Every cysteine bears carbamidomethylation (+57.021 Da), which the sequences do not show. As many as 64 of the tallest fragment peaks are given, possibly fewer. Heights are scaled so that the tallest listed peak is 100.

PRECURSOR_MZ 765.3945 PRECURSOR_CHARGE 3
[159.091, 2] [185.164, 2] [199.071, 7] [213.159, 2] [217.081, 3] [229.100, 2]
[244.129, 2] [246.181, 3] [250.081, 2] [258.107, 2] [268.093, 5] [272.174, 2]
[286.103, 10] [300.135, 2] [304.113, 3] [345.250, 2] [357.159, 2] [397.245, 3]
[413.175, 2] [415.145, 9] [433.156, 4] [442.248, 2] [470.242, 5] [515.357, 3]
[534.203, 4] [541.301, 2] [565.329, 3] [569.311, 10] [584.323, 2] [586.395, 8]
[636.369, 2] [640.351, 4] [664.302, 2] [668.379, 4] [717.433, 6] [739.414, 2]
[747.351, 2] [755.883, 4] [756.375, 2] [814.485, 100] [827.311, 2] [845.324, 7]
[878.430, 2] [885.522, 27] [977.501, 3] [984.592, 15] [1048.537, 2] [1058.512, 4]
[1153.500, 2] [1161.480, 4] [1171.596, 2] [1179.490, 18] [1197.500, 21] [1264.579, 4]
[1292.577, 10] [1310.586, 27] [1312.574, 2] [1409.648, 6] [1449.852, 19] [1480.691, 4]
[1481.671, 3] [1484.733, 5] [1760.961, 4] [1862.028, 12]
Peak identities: y2 at 246.181; y3 at 345.250; y5 at 515.357; y6 at 586.395; y7 at 717.433; y8 at 814.485; y9 at 885.522; y10 at 984.592; y15 at 1449.852; y18 at 1760.961; y19 at 1862.028; b2 at 217.081; b3 at 304.113; b4 at 433.156; b5 at 534.203; b8 at 845.324; b12 at 1197.500; b13 at 1310.586; b14 at 1409.648; b15 at 1480.691; b2-H2O at 199.071; b3-H2O at 286.103; b4-H2O at 415.145; b8-H2O at 827.311; b12-H2O at 1179.490; b13-H2O at 1292.577; internal IV-CO at 185.164; internal IV at 213.159; internal PM at 229.100; internal APM at 300.135; internal PMAG at 357.159; internal TSSH at 413.175; internal PMAGL at 470.242; internal PMAGLV at 569.311
Likeliest peptide: (+27.99)-TSSETSSHPPGTIVAPMAGLVVK
How sure: low, 60%
Lower-ranked matches: TS(+27.99)SETSSHPPGTIVAPMAGLVVK, very low, 20%; T(+27.99)SSETSSHPPGTIVAPMAGLVVK, very low, 10%
The peaks do not settle the modification site.

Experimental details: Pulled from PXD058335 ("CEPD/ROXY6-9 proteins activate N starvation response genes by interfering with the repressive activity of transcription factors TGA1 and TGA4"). Species: Arabidopsis thaliana. Peptides were produced with trypsin as the protease. Source instrument: Q Exactive HF. The software merged each recognised isotope cluster into one peak at charge 1.